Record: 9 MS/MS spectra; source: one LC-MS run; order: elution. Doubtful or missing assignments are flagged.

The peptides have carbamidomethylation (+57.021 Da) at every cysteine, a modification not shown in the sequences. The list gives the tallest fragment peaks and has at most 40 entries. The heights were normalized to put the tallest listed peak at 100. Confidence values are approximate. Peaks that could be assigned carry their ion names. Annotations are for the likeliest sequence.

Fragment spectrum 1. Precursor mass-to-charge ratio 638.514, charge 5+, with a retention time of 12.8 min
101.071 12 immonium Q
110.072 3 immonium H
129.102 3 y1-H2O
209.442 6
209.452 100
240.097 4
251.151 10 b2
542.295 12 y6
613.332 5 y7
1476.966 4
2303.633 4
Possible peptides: {"LHQQHQQQQQQQQQQHQQQQASGGPPK at M+2": 0.60}

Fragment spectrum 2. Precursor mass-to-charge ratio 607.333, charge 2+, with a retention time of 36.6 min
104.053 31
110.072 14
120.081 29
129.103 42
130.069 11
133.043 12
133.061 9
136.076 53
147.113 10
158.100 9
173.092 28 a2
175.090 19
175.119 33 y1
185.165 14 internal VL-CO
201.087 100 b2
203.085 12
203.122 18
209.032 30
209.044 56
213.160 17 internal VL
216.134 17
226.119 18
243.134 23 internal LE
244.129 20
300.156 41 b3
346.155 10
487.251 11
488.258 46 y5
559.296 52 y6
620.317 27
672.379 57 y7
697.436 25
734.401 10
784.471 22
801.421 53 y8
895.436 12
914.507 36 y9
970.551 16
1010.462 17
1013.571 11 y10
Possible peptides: {"AEVLELAGNAAR": 0.99}
Intensity explained: 48%
Order taken from the database: A1-E2, G8-A11

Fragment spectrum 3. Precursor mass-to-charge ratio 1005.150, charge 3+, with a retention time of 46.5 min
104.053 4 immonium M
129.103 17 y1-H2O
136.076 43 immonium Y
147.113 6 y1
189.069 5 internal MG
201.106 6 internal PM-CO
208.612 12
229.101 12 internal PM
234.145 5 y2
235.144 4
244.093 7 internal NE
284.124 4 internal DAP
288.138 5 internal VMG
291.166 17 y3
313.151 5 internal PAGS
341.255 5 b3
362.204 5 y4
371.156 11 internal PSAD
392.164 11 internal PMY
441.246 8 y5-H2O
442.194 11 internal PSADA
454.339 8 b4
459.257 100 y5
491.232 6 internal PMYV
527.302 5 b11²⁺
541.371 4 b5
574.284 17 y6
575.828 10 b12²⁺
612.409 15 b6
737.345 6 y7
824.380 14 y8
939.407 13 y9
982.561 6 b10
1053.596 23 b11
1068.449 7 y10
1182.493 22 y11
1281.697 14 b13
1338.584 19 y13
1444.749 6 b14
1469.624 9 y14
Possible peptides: {"KVIISAPSADAPMYVMGVNEDSYDPAGSK at M+1": 0.99}
Intensity explained: 97%
Order taken from the database: K1-I3, P7-D10, G17-V18

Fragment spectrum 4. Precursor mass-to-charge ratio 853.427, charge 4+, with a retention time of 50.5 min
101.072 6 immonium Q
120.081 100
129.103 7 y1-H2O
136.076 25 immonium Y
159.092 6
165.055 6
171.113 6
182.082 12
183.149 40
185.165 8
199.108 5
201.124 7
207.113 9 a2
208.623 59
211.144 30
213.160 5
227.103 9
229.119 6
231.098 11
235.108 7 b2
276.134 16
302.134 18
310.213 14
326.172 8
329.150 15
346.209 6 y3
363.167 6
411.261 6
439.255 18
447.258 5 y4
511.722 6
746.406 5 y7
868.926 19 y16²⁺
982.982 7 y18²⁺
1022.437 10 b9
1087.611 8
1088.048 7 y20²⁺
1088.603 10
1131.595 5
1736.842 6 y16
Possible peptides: {"YASICQQNGLVPIVEPEVLQDGDHDLATAQK at M+2": 0.90}
Intensity explained: 21%
Order taken from the database: Y1-A2, S3-G9, L10-V11, P12-I13, V14-E15, P16-H24, D25-A27, A29-K31

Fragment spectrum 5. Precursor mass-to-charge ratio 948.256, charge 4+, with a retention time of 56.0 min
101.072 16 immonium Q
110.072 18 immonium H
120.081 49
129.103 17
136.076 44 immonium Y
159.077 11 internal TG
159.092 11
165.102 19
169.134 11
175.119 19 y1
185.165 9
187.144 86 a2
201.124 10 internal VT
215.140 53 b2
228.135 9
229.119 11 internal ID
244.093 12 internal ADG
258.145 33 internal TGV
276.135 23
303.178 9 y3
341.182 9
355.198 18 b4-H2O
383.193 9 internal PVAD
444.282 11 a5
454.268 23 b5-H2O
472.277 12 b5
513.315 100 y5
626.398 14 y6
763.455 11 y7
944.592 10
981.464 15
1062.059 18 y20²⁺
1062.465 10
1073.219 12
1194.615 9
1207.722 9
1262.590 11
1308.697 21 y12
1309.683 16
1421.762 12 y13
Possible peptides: {"TLTGVVIDSGDGVTHVIPVADGYVIGSCIQHIPIAGR at M+3": 0.90}
Intensity explained: 69%
Order taken from the database: T1-L2, T3-V5, V6-I17, P18-V24, G26-Q30, P33-I34, A35-G36

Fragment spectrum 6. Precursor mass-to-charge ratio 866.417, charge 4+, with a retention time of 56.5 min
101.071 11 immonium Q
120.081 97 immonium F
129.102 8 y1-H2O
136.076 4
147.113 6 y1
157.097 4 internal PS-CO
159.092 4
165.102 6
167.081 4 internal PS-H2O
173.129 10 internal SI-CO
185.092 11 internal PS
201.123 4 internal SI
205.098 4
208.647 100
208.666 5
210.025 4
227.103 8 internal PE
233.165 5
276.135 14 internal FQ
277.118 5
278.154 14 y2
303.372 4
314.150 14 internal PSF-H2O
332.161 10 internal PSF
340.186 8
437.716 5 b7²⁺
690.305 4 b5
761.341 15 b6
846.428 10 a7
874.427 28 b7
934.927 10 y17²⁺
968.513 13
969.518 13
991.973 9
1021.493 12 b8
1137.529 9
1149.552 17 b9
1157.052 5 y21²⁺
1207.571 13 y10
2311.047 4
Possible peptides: {"FRCPEALFQPSFLGMESSGIHETTFNSIMK at M+1": 0.90}
Intensity explained: 63%
Order taken from the database: F1-E5, P10-L13, G14-I20, H21-I28

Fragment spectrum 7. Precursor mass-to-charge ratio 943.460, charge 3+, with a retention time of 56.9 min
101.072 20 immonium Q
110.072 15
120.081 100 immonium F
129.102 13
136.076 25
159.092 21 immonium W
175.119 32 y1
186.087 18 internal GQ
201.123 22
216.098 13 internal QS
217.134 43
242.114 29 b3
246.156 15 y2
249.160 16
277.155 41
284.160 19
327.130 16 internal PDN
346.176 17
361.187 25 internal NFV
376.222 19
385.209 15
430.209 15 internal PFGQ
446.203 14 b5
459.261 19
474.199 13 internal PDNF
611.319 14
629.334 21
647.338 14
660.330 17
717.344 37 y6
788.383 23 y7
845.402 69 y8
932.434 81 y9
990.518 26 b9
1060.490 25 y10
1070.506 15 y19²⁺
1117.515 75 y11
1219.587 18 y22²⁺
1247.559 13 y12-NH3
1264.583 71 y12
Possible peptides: {"SGPFGQIFRPDNFVFGQSGAGNNWAR at M+2": 0.99}
Intensity explained: 70%
Order taken from the database: S1-P3, Q6-I7, F8-R9, P10-V14, G21-W24

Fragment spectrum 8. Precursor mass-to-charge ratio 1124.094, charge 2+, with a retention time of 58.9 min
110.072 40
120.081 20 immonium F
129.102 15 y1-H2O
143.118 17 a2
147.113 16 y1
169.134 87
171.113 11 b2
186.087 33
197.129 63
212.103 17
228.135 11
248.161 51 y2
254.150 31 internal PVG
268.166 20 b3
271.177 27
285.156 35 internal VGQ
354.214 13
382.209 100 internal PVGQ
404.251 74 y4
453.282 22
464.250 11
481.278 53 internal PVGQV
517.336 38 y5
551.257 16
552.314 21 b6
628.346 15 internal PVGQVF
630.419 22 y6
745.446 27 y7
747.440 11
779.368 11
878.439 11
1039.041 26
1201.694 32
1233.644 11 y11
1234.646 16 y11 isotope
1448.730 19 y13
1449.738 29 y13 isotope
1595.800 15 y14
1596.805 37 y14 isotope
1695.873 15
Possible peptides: {"AVPVGQVFSQDEMIDIIGVTK at M+1": 0.99}
Intensity explained: 61%
Order taken from the database: A1-V2, V4-Q6, S9-Q10, D11-I14, G18-V19

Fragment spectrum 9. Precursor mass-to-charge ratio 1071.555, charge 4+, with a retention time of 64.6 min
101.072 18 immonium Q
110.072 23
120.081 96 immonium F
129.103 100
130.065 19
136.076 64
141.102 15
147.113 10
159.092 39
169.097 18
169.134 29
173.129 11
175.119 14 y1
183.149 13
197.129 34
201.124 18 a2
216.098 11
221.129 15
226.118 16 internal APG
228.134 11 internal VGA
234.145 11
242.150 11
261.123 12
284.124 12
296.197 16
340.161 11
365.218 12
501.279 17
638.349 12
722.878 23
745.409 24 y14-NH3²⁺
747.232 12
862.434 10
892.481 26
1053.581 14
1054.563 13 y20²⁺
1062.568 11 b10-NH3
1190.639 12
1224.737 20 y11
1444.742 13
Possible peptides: {"EVEAQLGRPVTFLTDCVGAEVEAACANPAPGTVILLENLR at M+3": 0.15, "PQTSTELEDNEGSTALSIAMASGHRDVALLIYARVNLPNK at M+1": 0.15}
More than one sequence is compatible with the scan.

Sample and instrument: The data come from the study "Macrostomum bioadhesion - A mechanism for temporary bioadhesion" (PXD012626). The biological source of the sample is Macrostomum lignano. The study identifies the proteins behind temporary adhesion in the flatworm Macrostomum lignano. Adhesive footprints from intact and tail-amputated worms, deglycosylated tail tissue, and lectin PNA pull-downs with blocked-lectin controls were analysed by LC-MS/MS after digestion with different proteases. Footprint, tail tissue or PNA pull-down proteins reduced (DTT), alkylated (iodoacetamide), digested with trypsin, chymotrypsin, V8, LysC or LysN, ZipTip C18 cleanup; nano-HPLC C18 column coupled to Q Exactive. Recorded for this sample: strain: DV1; material: tail tissue; extract: deglycosylated. Digest: trypsin. MS2 spectra: HCD, acquired on Q Exactive.